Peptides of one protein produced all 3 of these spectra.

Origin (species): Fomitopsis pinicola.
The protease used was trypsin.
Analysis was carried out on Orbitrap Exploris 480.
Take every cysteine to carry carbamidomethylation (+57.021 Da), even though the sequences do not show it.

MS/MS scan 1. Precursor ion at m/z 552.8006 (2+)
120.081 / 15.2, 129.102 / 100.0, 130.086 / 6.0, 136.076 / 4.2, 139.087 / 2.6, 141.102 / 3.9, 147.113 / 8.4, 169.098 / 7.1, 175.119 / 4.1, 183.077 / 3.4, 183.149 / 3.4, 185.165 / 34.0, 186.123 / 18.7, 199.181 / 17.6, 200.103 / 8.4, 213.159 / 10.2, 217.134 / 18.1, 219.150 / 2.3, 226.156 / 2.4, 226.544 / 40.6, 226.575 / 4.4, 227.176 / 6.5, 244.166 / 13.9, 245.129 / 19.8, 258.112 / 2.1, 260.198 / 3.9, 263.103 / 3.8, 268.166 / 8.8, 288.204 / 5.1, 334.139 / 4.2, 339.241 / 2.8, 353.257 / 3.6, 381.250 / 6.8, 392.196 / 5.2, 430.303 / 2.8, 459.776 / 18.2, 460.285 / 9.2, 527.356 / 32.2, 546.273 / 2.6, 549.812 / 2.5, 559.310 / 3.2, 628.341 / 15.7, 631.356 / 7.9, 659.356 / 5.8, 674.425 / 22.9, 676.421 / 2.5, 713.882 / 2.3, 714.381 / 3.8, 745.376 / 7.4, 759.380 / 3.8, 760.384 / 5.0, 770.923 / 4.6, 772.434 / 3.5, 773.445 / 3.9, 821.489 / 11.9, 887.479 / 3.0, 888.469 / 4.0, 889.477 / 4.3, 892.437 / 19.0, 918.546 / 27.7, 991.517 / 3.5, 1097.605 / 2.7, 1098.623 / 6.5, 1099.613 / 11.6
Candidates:
1. LVFDAVSEPK: 0.99
Labelled peaks:
y1	147.113
y2	244.166
y5	559.310
y7	745.376
y8	892.437
y9	991.517
b2	213.159
y1-H2O	129.102
y1-NH3	130.086
y2-H2O	226.156
b7-H2O	714.381
a2	185.165
immonium F	120.081

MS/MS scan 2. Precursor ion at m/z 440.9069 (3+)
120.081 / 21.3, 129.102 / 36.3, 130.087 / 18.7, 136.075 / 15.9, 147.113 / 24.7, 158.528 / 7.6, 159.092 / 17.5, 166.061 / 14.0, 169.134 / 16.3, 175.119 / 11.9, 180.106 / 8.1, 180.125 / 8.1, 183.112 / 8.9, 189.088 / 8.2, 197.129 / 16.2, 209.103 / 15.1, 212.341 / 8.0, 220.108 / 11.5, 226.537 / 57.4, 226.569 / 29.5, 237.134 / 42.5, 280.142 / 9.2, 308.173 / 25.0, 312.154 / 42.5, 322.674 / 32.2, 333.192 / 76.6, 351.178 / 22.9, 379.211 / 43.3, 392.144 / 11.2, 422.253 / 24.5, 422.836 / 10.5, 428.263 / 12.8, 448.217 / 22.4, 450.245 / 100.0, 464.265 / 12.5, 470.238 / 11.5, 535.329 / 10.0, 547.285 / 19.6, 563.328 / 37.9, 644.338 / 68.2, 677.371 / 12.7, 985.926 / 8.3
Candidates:
1. VHAAALNPVDWK: 0.99
Labelled peaks:
y1	147.113
y2	333.192
y3	448.217
y4	547.285
y5	644.338
y5^2+	322.674
b2	237.134
b3	308.173
b4	379.211
b5	450.245
b6	563.328
b7	677.371
y1-H2O	129.102
y1-NH3	130.087
a5	422.253
int PV-CO	169.134
int PV	197.129
int HA	209.103
int HAA	280.142
int PVD	312.154
int HAAA	351.178
immonium W	159.092

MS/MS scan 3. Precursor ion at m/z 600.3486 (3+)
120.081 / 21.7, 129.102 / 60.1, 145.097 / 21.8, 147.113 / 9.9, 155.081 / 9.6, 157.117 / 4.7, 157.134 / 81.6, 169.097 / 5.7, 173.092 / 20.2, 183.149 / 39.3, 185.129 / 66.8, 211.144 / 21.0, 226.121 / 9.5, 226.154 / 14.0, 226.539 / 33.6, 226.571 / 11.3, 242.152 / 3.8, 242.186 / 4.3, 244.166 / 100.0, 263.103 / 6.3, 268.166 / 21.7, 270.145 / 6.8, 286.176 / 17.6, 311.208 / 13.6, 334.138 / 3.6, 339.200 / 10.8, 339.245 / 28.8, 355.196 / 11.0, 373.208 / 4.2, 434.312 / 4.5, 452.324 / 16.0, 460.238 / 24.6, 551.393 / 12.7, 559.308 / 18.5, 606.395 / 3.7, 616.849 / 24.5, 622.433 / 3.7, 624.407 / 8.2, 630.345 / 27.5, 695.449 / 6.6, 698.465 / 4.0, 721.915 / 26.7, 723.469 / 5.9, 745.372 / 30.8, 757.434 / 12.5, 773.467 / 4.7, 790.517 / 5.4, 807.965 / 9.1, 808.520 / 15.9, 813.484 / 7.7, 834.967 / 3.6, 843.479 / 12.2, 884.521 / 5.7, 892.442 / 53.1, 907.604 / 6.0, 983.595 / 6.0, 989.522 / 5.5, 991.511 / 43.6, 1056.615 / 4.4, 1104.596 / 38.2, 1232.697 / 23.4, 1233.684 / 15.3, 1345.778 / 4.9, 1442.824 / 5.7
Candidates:
1. IATAPIKLVFDAVSEPK: 0.99
Labelled peaks:
y1	147.113
y2	244.166
y3	373.208
y4	460.238
y5	559.308
y6	630.345
y7	745.372
y8	892.442
y9	991.511
y10	1104.596
y11	1232.697
y11^2+	616.849
y12	1345.778
y13	1442.824
y13^2+	721.915
y14^2+	757.434
y15^2+	807.965
y16^2+	843.479
b2	185.129
b3	286.176
b7	695.449
b9	907.604
y1-H2O	129.102
y2-H2O	226.154
y3-H2O	355.196
y16-NH3^2+	834.967
b3-H2O	268.166
b4-H2O	339.200
b8-H2O	790.517
a2	157.134
int AT-CO	145.097
int AT-H2O	155.081
int AP	169.097
int AT	173.092
int PI-CO	183.149
int PI	211.144
int IK	242.186
int FD	263.103
int TAP	270.145
int FDA	334.138
int PIKL	452.324
int PIKLV	551.393
int PIKLVF	698.465
immonium F	120.081

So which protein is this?
Enoyl reductase (ER) domain-containing protein (FOMPIDRAFT_1023738, S8FFX6, Fomitopsis schrenkii).

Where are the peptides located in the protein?
VHAAALNPVDWK (35-46), IATAPIKLVFDAVSEPK (227-243), LVFDAVSEPK (234-243).

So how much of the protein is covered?
Covered residues: 29/346 (8%).